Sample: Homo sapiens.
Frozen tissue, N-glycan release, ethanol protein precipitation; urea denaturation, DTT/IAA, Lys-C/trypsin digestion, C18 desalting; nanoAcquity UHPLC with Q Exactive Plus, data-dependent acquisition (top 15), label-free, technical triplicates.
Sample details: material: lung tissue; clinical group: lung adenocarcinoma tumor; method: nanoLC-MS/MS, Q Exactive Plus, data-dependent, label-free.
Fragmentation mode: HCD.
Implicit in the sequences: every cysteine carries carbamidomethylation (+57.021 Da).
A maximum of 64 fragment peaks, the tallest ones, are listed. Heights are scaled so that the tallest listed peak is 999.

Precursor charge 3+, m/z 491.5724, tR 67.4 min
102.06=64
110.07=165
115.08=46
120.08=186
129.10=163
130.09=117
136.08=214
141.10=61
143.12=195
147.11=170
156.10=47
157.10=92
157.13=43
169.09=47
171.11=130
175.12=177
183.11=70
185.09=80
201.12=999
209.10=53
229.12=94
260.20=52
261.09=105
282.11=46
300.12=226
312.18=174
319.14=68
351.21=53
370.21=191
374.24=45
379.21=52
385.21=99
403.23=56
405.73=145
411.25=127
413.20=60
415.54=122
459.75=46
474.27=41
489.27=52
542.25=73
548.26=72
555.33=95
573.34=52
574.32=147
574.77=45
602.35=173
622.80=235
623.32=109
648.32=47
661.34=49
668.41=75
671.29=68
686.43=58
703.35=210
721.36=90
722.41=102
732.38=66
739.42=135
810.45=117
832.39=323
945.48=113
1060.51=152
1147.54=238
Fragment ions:
175.12  y1
312.18  y2
411.25  y3
574.32  y4
703.35  y5
832.39  y6
945.48  y7
1060.51  y8
1147.54  y9
622.80  y10 2+
415.54  y10 3+
229.12  b2
413.20  b4
201.12  a2
385.21  a4
157.10  int PS-CO
185.09  int PS
282.11  int PSD-H2O
300.12  int PSD
542.25  int PSDIE
671.29  int PSDIEE
102.06  Imm-E
110.07  Imm-H
136.08  Imm-Y
Ranking:
* DLPSDIEEYVHR, 99%
PTMs: none
Monoisotopic mass: 1471.6943 Da
Mass error: +0.7 ppm
Measured neutral mass: 1471.695 Da
Order taken from the database: D1-L2